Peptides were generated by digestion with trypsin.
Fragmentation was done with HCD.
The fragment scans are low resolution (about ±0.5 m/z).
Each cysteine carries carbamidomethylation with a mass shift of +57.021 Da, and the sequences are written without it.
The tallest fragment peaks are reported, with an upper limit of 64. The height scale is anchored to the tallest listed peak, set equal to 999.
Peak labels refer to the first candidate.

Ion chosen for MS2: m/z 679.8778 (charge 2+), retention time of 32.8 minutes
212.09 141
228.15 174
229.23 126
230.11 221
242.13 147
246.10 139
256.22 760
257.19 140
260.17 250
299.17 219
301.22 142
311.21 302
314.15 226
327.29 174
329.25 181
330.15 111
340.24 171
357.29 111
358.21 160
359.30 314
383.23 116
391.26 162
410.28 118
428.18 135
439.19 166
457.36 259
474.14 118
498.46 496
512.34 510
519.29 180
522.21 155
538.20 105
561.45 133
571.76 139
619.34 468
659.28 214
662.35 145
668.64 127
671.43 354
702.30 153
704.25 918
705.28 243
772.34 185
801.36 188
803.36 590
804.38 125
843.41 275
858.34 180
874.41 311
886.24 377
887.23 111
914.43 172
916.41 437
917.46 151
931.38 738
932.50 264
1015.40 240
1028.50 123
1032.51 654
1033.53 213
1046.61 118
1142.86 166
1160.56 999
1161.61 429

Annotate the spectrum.
260.17 y2; 391.26 y3; 519.29 y4; 704.25 y6; 803.36 y7; 874.41 y8; 931.38 y9; 1032.51 y10; 1160.56 y12; 256.22 b3; 327.29 b4; 428.18 b5; 242.13 y2-18; 914.43 y9-17; 410.28 b5-18; 538.20 b7-18; 228.15 a3; 299.17 a4; 705.28 y6 13C; 804.38 y7 13C; 932.50 y9 13C; 1033.53 y10 13C; 1161.61 y12 13C

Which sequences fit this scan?
VVGATGAVGQQMLK (prob. 99%)

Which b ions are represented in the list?
b3, b4 and b5.

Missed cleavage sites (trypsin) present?
No site was missed.

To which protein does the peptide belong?
Aspartate-semialdehyde dehydrogenase (asd, Q04797), residues 9 to 22.

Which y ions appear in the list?
y2, y3, y4, y6, y7, y8, y9, y10 and y12.